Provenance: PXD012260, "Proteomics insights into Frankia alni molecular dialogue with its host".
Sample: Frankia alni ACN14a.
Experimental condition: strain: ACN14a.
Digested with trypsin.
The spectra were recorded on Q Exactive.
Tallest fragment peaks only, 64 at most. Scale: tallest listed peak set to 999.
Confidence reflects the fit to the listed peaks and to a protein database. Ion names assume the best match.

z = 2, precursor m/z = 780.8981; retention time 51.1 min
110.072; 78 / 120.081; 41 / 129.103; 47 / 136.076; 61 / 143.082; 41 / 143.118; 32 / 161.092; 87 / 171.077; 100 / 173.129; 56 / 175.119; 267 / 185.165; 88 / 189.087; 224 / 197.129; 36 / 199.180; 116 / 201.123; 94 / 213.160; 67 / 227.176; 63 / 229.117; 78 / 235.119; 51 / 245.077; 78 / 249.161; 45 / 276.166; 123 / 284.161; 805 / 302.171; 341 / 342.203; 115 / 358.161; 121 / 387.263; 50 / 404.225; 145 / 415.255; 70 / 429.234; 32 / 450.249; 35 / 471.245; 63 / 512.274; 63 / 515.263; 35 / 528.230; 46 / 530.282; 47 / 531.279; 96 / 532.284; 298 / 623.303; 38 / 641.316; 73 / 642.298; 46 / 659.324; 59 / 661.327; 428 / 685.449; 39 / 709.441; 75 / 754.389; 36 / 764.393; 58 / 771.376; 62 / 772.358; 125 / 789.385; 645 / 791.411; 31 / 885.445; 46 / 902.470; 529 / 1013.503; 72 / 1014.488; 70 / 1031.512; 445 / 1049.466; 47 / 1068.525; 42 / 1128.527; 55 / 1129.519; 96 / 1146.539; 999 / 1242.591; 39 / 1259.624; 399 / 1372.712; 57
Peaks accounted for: 175.12 = y1 +R | 276.17 = y2 +T | 404.23 = y3 +Q | 532.28 = y4 +Q | 661.33 = y5 +E | 789.39 = y6 +Q | 902.47 = y7 +L | 1031.51 = y8 +E | 1146.54 = y9 +D | 1259.62 = y10 +L | 1372.71 = y11 +L | 189.09 = b2 +TS | 302.17 = b3 +L | 415.26 = b4 +L | 530.28 = b5 +D | 659.32 = b6 +E | 771.38 = y6-18 | 772.36 = y6-17 | 885.45 = y7-17 | 1013.50 = y8-18 | 1014.49 = y8-17 | 1128.53 = y9-18 | 1129.52 = y9-17 | 1242.59 = y10-17 | 171.08 = b2-18 | 284.16 = b3-18 | 512.27 = b5-18 | 641.32 = b6-18 | 161.09 = a2 | 387.26 = a4 | 173.13 = internal-SL-28 | 199.18 = internal-LL-28 | 201.12 = internal-SL | 227.18 = internal-LL | 229.12 = internal-LD | 245.08 = internal-DE | 342.20 = internal-LLD | 358.16 = internal-LDE | 429.23 = internal-SLLD | 471.25 = internal-LLDE
Likeliest peptide: TSLLDELQEQQTR (firm, 99%)
Modified residues: none | Molecular formula: C64H109N19O26 | Mass error: +1.6 ppm | Explained intensity: 86% | Bond coverage: 11 of 12 | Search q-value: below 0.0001 | Protein: Glutathionylspermidine synthase pre-ATP-grasp-like domain-containing protein (FRAAL4660, Q0RGT4) | Protein positions: 336-348 | Protein's organism: Frankia alni | Measured neutral mass: 1559.782 Da | Order taken from the database: T1-S2